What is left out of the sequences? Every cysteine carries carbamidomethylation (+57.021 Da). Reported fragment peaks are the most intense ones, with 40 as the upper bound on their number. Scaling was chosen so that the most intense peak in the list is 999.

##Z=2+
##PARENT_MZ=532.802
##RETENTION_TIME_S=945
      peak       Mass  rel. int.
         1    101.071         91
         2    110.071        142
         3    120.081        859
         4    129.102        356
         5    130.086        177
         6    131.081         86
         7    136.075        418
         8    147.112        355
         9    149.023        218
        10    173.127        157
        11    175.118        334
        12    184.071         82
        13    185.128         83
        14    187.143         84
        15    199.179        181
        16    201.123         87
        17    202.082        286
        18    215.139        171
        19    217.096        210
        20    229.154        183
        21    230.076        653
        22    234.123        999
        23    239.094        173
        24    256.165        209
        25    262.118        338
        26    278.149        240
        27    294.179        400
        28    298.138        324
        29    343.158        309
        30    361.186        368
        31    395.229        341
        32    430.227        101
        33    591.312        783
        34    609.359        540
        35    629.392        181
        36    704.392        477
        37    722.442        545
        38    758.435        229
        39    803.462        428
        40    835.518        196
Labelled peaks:
| m/z | ion |
|---|---|
| 147.112 | y(1) +K |
| 294.179 | y(2) +F |
| 395.229 | y(3) +T |
| 609.359 | y(5) +TI |
| 722.442 | y(6) +I |
| 835.518 | y(7) +I |
| 230.076 | b(2) +ND |
| 343.158 | b(3) +I |
| 129.102 | y(1)-H2O |
| 130.086 | y(1)-NH3 |
| 202.082 | a(2) |
| 120.081 | immonium F |
Candidate: NDIITITFK
Est. probability: 99%
Mods: none | Formula: C49H81N11O15 | Monoisotopic mass: 1063.5914 Da | Share of listed intensity explained: 40% | Bonds covered: 6 of 8 | Protein match: Myosin-I heavy chain (myoI, Q9U1M8) | Position in protein: 1642-1650 | Species: Dictyostelium discoideum | Precursor neutral mass: 1063.589 Da | Order taken from the database: N1-D2, T5-I6

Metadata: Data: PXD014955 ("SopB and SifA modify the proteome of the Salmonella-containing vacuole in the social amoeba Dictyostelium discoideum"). Organisms in this study: Dictyostelium discoideum and Salmonella enterica subsp. enterica serovar Typhimurium str. 14028S. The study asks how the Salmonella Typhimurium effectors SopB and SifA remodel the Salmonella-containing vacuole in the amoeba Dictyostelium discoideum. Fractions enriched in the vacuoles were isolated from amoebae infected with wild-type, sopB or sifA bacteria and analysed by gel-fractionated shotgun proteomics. The sample: fraction: gel slice 3. The digest was prepared with trypsin. Fragment spectra were generated by HCD and measured on Q Exactive.